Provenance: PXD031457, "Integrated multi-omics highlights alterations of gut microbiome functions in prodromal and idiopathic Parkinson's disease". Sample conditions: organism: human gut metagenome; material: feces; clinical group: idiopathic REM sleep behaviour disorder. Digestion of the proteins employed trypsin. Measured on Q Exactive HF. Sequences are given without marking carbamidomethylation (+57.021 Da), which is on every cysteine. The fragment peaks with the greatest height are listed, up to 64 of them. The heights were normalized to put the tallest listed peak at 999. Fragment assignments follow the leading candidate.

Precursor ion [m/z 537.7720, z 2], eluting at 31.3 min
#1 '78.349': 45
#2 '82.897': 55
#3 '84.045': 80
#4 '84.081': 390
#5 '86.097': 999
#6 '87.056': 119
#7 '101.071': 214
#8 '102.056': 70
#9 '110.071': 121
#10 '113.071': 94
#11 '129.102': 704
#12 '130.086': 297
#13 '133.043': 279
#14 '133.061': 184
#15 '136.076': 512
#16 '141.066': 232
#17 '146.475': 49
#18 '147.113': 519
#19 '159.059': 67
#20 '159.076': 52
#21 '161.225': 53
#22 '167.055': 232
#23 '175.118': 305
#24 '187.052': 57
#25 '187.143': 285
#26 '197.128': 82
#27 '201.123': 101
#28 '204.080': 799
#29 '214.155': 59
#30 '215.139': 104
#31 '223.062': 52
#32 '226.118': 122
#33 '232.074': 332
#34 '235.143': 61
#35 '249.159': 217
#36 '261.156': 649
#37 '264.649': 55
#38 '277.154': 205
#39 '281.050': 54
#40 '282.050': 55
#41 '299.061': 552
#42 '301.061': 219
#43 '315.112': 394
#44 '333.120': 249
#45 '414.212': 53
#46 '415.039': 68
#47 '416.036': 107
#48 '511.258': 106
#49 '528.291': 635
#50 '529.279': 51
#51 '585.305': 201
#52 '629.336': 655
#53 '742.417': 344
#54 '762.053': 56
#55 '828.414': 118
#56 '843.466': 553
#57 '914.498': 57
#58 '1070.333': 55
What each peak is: y1 = 175.12 | y5 = 528.29 | y5^2 = 264.65 | y6 = 629.34 | y7 = 742.42 | y8 = 843.47 | y9 = 914.50 | b2 = 232.07 | b3 = 333.12 | y4-17 = 414.21 | y5-17 = 511.26 | b3-18 = 315.11 | a1 = 133.04 | a2 = 204.08 | TI-28 internal = 187.14 | TI-18 internal = 197.13 | TI internal = 215.14 | imm. L/I = 86.10 | imm. N = 87.06
Candidate: CATITPNAAR
Estimated probability: 99%
Precursor error: +0.6 ppm; Share of listed intensity explained: 48%; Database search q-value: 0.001; Observed mass: 1073.529 Da